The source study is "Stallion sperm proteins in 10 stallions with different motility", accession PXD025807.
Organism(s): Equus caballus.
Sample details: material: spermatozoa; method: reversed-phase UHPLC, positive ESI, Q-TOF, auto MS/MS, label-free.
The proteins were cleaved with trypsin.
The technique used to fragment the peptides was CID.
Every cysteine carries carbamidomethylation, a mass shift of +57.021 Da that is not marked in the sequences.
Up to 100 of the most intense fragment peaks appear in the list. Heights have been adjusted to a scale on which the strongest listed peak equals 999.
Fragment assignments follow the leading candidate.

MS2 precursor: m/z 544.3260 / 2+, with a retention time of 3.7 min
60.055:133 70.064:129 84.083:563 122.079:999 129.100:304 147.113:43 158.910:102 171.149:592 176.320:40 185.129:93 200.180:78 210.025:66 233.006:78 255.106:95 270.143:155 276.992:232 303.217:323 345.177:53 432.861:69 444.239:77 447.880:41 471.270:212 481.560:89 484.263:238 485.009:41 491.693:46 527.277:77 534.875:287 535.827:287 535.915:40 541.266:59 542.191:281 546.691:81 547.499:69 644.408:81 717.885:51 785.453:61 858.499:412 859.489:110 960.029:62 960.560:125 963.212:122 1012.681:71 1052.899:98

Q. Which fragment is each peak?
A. y7 at 858.499, y2 at 303.217, y1-H2O at 129.100, b8^2+ at 471.270, y5 at 644.408, b4 at 444.239, b7 at 785.453, b3 at 345.177, y1 at 147.113

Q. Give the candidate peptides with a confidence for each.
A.
1. KTDVIIDRK	98%

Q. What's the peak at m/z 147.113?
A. The peak at m/z 147.113 comes from y1, that is, the last residue (K), charge 1+.

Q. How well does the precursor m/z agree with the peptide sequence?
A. With a calculated m/z of 544.3271, the error comes to -2.1 ppm.

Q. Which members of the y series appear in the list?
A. y1, y2, y5 and y7.

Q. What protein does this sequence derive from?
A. Chromosome 1 C15orf48 homolog (A0A9R1SP88), residues 95 to 103 (not unique: other genes encoding it, 4).